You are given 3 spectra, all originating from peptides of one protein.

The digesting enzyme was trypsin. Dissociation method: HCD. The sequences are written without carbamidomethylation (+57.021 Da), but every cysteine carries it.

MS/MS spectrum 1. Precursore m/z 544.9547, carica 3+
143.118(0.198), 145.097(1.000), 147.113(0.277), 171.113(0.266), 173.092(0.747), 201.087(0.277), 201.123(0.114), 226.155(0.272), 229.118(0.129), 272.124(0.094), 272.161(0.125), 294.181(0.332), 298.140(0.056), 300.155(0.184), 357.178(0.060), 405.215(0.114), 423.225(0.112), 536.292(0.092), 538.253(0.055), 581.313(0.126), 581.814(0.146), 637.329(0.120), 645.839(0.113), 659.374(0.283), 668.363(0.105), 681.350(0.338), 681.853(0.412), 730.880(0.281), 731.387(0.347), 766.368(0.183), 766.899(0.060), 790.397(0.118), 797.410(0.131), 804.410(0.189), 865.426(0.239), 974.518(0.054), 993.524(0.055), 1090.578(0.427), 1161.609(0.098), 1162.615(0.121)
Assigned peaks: y1 +K = 147.11; y2 +F = 294.18; y3 +E = 423.23; y4 +D = 538.25; y5 +V = 637.33; y6 +E = 766.37; y7 +V = 865.43; y8 +K = 993.52; y9 +P = 1090.58; y10 +A = 1161.61; y10++ = 581.31; y11++ +E = 645.84; y12++ +A = 681.35; y13++ +V = 730.88; b2 +TA = 173.09; b3 +V = 272.16; y3-H2O = 405.22; a2 = 145.10; int. AV-CO = 143.12; int. AV = 171.11; int. AE = 201.09; int. VE-CO = 201.12; int. PK = 226.16; int. VE = 229.12; int. AEA = 272.12; int. EAP = 298.14; int. VAE = 300.16; int. PKVEVD = 668.36; y10++ isotope = 581.81; y12++ isotope = 681.85; y13++ isotope = 731.39; y10 isotope = 1162.62
Suggested sequence: TAVAEAPKVEVDEFK
Match probability: 99%

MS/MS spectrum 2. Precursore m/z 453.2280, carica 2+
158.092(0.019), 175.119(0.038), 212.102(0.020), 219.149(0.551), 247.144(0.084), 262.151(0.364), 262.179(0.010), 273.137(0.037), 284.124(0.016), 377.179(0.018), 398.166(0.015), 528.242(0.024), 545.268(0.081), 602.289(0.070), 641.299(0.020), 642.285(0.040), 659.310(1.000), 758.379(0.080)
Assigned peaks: y1 +R = 175.12; y2 +S = 262.15; y3 +D = 377.18; y5 +PA = 545.27; y5++ = 273.14; y6 +G = 602.29; y7 +G = 659.31; y8 +V = 758.38; b2 +FV = 247.14; y1-NH3 = 158.09; y5-NH3 = 528.24; y7-H2O = 641.30; y7-NH3 = 642.29; a2 = 219.15; int. GGP = 212.10; int. PAD = 284.12
Suggested sequence: FVGGPADSR
Match probability: 99%

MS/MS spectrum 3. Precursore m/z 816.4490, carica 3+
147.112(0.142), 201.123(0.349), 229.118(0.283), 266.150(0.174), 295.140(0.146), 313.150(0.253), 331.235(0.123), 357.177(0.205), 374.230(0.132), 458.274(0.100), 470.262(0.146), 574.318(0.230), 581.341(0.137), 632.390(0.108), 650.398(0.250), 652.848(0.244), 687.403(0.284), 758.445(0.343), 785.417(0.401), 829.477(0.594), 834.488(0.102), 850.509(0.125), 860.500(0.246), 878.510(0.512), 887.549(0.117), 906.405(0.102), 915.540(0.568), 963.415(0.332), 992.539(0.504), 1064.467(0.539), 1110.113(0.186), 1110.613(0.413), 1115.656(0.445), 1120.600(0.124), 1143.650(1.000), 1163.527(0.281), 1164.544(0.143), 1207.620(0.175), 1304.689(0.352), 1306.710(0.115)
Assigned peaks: y1 +K = 147.11; y3 +AI = 331.24; y5 +NE = 574.32; y6 +L = 687.40; y7 +A = 758.45; y8 +A = 829.48; y9 +Y = 992.54; y10 +Q = 1120.60; y11 +S = 1207.62; y12 +P = 1304.69; y12++ = 652.85; y15++ +PPA = 785.42; y21++ = 1110.11; b2 +VE = 229.12; b5 +PVR = 581.34; b8 +PVT = 878.51; b11 +PPA = 1143.65; b8-H2O = 860.50; a2 = 201.12; a8 = 850.51; a11 = 1115.66; int. PPA = 266.15; int. PSQ-H2O = 295.14; int. PSQ = 313.15; int. PVRPVT = 650.40; y21++ isotope = 1110.61
Suggested sequence: VEPVRPVTPPAPSQYAALNEAIK
Match probability: 99%
Likely also present: ADLGLVTGGAENDLCK, charge 2, m/z 816.90; its peaks: b4 = 357.18; b5 = 470.26; y9 = 963.42; y10 = 1064.47

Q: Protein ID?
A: Adventurous gliding motility protein T (B9G79_14340, A0A1Z3NB13, Bdellovibrio bacteriovorus).

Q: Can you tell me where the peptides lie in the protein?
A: TAVAEAPKVEVDEFK (30-44), VEPVRPVTPPAPSQYAALNEAIK (49-71), FVGGPADSR (258-266).

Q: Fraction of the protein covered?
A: The peptides include 47 of the 281 residues of the protein (17%).